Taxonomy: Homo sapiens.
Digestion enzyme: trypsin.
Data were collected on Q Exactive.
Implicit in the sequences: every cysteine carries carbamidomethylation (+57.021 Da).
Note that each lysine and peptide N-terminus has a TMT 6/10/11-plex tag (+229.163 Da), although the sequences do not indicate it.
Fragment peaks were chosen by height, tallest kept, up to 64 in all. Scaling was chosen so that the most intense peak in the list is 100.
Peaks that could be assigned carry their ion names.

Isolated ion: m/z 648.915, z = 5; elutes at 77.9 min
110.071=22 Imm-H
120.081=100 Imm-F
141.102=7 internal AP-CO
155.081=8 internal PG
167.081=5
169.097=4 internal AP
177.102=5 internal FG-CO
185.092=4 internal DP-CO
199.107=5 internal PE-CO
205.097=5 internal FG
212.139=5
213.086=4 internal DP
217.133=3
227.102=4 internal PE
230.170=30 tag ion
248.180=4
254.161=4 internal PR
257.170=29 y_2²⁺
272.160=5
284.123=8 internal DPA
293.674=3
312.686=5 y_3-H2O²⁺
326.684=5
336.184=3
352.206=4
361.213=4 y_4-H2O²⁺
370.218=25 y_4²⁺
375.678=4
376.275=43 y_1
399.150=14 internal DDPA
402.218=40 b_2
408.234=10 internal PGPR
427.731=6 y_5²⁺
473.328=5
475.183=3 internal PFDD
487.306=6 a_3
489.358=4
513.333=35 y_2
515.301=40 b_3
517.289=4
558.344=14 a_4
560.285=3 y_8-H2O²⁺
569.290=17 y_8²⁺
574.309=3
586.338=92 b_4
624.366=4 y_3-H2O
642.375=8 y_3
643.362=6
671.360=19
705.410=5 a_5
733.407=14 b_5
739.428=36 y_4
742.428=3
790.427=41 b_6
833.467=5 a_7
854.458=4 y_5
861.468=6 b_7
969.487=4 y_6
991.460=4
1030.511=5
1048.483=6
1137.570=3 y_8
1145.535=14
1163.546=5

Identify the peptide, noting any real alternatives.
GDLAFGAPGPRPPS[+79.9663]PFDDPADDPEHK - very strong

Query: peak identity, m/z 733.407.
The ion b_5 accounts for m/z 733.407: the first 5 residues (GDLAF), charge 1+.

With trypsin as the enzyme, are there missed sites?
Missed sites: 0.

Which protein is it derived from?
Mediator of RNA polymerase II transcription subunit 12 (MED12, Q93074), residues 622 to 647.

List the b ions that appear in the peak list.
b2, b3, b4, b5, b6 and b7.